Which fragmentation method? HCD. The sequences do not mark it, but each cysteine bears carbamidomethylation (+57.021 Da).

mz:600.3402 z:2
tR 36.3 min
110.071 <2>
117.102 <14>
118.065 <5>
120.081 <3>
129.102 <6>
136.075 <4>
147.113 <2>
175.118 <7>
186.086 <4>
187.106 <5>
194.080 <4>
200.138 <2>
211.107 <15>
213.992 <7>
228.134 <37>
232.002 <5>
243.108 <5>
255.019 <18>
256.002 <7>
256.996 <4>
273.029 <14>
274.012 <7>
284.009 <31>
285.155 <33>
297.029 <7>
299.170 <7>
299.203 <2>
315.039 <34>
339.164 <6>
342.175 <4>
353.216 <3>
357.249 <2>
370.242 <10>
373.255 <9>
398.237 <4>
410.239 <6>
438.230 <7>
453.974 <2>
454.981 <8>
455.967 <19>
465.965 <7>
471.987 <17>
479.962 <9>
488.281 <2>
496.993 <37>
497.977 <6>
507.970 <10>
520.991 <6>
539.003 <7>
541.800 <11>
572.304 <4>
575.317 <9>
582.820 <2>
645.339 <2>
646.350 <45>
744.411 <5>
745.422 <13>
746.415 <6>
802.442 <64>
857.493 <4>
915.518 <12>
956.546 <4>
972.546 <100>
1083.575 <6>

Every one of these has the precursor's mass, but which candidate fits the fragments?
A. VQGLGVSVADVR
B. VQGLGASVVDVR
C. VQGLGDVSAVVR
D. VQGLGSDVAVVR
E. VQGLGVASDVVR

Option: E; peptide: VQGLGVASDVVR.

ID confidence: confident
Matched peaks:
m/z 175.12: y1
m/z 186.09: internal QG
m/z 200.14: a2
m/z 211.11: b2-17
m/z 228.13: b2
m/z 285.16: b3
m/z 299.17: internal QGL
m/z 370.24: a4
m/z 373.26: y3
m/z 398.24: b4
m/z 438.23: b5-17
m/z 488.28: y4
m/z 541.80: y11-18^2
m/z 575.32: y5
m/z 646.35: y6
m/z 745.42: y7
m/z 802.44: y8
m/z 915.52: y9
m/z 972.55: y10
m/z 1083.58: y11-17